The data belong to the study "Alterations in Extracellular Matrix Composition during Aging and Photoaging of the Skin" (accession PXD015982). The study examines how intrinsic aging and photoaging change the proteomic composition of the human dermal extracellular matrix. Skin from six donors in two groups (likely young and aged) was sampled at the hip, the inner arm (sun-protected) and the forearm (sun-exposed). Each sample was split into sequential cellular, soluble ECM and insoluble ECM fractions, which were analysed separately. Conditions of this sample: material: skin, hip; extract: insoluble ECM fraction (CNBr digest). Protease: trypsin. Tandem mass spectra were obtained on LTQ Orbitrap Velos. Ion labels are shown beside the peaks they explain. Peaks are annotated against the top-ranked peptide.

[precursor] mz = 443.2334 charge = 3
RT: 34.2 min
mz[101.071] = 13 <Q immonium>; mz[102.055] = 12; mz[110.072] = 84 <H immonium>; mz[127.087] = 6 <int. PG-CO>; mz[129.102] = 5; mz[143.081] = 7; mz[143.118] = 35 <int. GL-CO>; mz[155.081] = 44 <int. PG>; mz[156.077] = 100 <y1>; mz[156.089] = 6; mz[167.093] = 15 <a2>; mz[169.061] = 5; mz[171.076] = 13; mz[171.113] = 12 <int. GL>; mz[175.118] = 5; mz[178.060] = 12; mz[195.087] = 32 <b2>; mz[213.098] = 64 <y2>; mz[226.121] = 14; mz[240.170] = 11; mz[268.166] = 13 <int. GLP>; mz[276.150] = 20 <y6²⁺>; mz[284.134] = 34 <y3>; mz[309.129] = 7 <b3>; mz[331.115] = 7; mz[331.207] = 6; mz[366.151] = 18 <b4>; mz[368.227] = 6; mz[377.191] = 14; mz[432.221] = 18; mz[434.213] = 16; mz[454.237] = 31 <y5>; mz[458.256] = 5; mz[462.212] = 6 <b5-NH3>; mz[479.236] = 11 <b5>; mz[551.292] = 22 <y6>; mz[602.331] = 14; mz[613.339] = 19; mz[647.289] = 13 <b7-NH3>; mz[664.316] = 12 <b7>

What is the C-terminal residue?
Histidine, H.

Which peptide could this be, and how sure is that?
GHNGLQGLPGIAGH
Certainty: confident, 99%

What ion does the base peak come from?
That peak, m/z 156.077, is y1: the last residue (H), charge 1+.

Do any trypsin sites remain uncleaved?
Count: 0.

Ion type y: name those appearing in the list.
y1, y2, y3, y5 and y6.